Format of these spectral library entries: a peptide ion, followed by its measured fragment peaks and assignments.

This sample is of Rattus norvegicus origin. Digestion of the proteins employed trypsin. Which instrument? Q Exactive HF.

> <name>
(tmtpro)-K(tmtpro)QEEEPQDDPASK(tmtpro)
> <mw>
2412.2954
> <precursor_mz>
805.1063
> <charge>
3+
m/z	INTENSITY	Ion
110.071	37
226.118	32	int(PQ)
230.170	109
233.180	70
305.214	73	tag ion
323.225	87
388.288	42
451.320	181	y1
456.172	85	int(PQDD)
538.352	209	y2
546.305	49
550.319	51
579.383	61
609.389	92	y3
680.426	33
706.442	1000	y4
737.516	94	b1
821.468	185	y5
865.573	54	b2
936.494	109	y6
963.524	50
994.617	102	b3
1001.469	32
1004.481	54
1064.560	51	y7
1067.582	35
1093.569	48
1095.577	179
1095.670	65	a4
1123.659	234	b4
1143.592	48	y8-H2O
1161.606	342	y8
1224.707	207	a5
1252.703	668	b5
1290.651	33	y9
1349.755	62	b6
1419.697	33	y10
1432.706	57
1435.718	78
1449.819	48	a7
1477.812	91	b7
1529.714	37
1547.731	148
1550.743	208
1583.804	66
1592.841	231	b8
1689.850	93	b9-H2O
1707.867	578	b9
1835.890	71
1875.955	37	b11
1963.947	32
2077.988	41
2092.027	70
2100.051	78
2109.093	34
2181.126	68
2183.127	90
2207.032	33
2235.150	131
2239.158	110
2253.167	568
2257.178	382
2395.284	126
2413.300	646	parent
Probability: 99%

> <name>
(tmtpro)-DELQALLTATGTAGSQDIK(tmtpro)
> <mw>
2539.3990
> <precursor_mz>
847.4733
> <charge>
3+
m/z	INTENSITY	Ion
110.071	37
173.092	25	int(TA)
197.128	20	int(LT-H2O)
212.103	15
215.139	18	int(LT)
230.170	16
233.180	13
242.113	16
274.140	14	int(TAT)
305.214	20	tag ion
310.212	34
313.150	18
381.249	15
388.289	15
420.241	25	b1
451.320	275	y1
549.284	102	b2
564.404	169	y2
604.363	20
662.368	193	b3
679.394	20
679.431	161	y3
741.421	16
762.431	17	a4
790.425	430	b4
807.489	76	y4
833.466	21	a5
844.440	20	b5-NH3
855.464	27
860.461	19
861.463	1000	b5
894.523	95	y5
933.536	17	y6-H2O
934.522	16	y6-NH3
946.552	27	a6
951.542	294	y6
974.547	560	b6
1004.567	14	y7-H2O
1022.580	100	y7
1083.575	35
1087.631	254	b7
1123.628	47	y8
1162.638	30	y9-H2O
1170.668	149	b8-H2O
1180.648	91	y9
1182.641	14
1188.679	161	b8
1201.693	21
1213.711	25
1241.706	86	b9-H2O
1259.720	23	b9
1263.685	38	y10-H2O
1281.697	67	y10
1334.722	17	y11-H2O
1342.752	24	b10-H2O
1352.735	25	y11
1360.764	37	b10
1399.776	15	b11-H2O
1435.771	18	y12-H2O
1453.785	21	y12
1482.813	32
1500.822	14	b12-H2O
1529.845	15
1693.921	24
Probability: 99%

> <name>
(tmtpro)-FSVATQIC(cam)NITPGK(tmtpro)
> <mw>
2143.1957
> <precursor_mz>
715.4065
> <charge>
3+
m/z	INTENSITY	Ion
110.071	54
120.081	66	imm. F
136.076	38
155.081	40	int(PG)
175.119	36
212.103	25	int(TQ-H2O)
226.082	46
230.113	50	int(TQ)
230.170	43
233.180	47
240.098	33
243.109	32
244.093	35
256.144	47
258.108	26
275.081	69	int(C(cam)N)
284.139	42
305.214	76	tag ion
323.225	58
337.114	30
355.125	35
372.151	36
376.288	30
388.165	42	int(IC(cam)N)
388.289	31
399.167	34
404.282	115
451.320	146	y1
452.283	59	b1
470.202	30
475.226	28
508.341	211	y2
517.367	142
521.305	32	b2-H2O
539.315	109	b2
588.404	405
605.394	1000	y3
608.336	116
610.388	29	a3
620.373	46	b3-H2O
638.383	260	b3
659.477	24
662.415	26
679.410	59
687.472	254
689.358	39
706.443	261	y4
707.404	175
709.420	415	b4
752.463	53
792.457	214	b5-H2O
801.515	52	y5-H2O
802.517	65
803.444	34	y12^2
810.467	229	b5
820.487	184
827.502	78
910.533	46	a6
920.516	165	b6-H2O
938.526	390	b6
1051.611	152	b7
1059.622	31
1326.688	32
1438.766	29	b10
Probability: 99%

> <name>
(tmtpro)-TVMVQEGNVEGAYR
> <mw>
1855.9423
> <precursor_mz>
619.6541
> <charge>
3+
m/z	INTENSITY	Ion
110.071	224
120.081	58
136.076	89	imm. Y
158.092	41	y1-NH3
159.092	81
175.119	152	y1
207.643	63
228.134	52	int(VQ)
230.170	107
232.177	45
233.180	62
241.082	45
258.108	62	int(QE)
305.214	145	tag ion
320.139	86
321.156	56	y2-NH3
323.225	396
338.182	41	y2
388.288	49
406.262	159	b1
418.299	82
435.260	43
440.283	163
442.273	52
451.320	140
465.228	60
466.241	239	y4
477.335	54	a2
487.321	51	b2-H2O
505.331	564	b2
517.367	44
548.343	93
565.364	47
608.376	78	a3
622.385	43
635.369	62
636.371	1000	b3
694.352	122	y6
707.445	58	a4
735.440	368	b4
769.455	44
808.394	107	y7
848.386	40	y8-NH3
863.501	83	b5
865.416	388	y8
909.544	74
977.432	46	y9-NH3
994.458	274	y9
1000.483	46
1037.603	57
1077.577	92
1077.675	129
1080.587	71
1080.686	135
1104.506	56	y10-H2O
1105.490	90	y10-NH3
1120.639	81
1122.516	102	y10
1237.813	307
1367.772	51
1525.897	54
1686.979	61
1689.990	136
1848.117	98
Probability: 99%